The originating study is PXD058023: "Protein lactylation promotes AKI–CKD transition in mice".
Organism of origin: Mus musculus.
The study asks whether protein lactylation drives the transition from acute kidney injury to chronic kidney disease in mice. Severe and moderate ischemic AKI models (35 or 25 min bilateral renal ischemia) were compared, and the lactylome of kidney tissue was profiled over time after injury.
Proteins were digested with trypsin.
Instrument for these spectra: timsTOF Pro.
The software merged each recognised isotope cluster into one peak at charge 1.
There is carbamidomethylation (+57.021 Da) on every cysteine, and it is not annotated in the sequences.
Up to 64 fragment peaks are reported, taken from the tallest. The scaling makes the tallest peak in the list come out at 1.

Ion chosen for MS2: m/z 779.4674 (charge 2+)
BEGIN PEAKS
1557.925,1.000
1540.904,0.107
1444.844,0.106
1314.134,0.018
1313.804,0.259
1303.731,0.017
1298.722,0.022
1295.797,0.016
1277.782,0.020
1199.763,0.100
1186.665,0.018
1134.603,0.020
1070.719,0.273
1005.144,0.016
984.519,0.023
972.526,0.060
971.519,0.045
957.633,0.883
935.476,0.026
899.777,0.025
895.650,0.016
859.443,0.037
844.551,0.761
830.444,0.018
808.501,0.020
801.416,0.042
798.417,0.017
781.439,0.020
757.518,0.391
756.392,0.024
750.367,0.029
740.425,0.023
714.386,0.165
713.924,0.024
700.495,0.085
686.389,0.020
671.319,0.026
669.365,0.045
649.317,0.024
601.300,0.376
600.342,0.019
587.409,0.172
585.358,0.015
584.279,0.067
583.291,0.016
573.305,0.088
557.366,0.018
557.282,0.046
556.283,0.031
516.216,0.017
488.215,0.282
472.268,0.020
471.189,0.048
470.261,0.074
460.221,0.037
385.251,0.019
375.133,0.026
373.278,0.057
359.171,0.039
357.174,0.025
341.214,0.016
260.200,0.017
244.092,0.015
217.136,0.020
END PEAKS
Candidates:
* IMNEILSGIK(+86.04)ILK [probable, 90%]
Formula: C71H128N16O20S
Calculated monoisotopic mass: 1556.9212 Da
Error: -0.6 ppm
Intensity explained: 87%
Cleavages seen: 11 of 12
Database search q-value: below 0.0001
Neutral mass: 1556.920 Da
Residues whose order the peaks leave open: L12-K13
Fragment annotation:
a2	217.136
internal NE	244.092
y2	260.200
internal NEI	357.174
b3	359.171
y3	373.278
internal MNE	375.133
a4	460.221
internal NEIL	470.261
b4-NH3	471.189
b4	488.215
a5	573.305
b5-H2O	583.291
b5-NH3	584.279
y4	587.409
b5	601.300
a6	686.389
y5	700.495
y12-H2O²⁺	713.924
b6	714.386
y6	757.518
b7	801.416
y7	844.551
y8	957.633
b9	971.519
y9	1070.719
y10	1199.763
y11-H2O	1295.797
b11	1298.722
y11	1313.804
y12	1444.844
parent	1557.925